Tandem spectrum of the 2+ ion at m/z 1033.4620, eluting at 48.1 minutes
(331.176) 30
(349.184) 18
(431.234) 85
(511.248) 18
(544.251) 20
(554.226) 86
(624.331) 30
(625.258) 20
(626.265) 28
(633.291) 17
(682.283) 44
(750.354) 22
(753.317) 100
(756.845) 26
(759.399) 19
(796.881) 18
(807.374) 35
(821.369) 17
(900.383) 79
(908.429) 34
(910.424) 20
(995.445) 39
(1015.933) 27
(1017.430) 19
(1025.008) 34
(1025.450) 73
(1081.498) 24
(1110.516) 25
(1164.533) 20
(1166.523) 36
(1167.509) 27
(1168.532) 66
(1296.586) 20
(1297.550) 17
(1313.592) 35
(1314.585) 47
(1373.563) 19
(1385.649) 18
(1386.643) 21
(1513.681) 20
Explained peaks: y4 431.234; y7 750.354; y8 807.374; y9 908.429; y10 995.445; y12 1166.523; y13 1313.592; y15++ 756.845; b4 554.226; b5 682.283; b6 753.317; b7 900.383; b13 1373.563; y13-NH3 1296.586; y13 iso1 1314.585
Best hit: FDYQQAFGNSTGGFDGQAR
Estimated confidence: 0.99
Monoisotopic mass: 2064.8926 Da; Error: +8.2 ppm; Share of listed intensity explained: 52%; From protein: RNA-binding protein 14 (RBM14, Q96PK6); Measured neutral mass: 2064.909 Da; Order taken from the database: F1-Q4, G8-N9, F14-D15, G16-R19

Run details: The sample is from Homo sapiens. The sample: strain: FreeStyle 293-F; material: cells; treatment: glucagon (1-29); dose: 1 µM; time: 10 min. Peptides were generated by digestion with trypsin.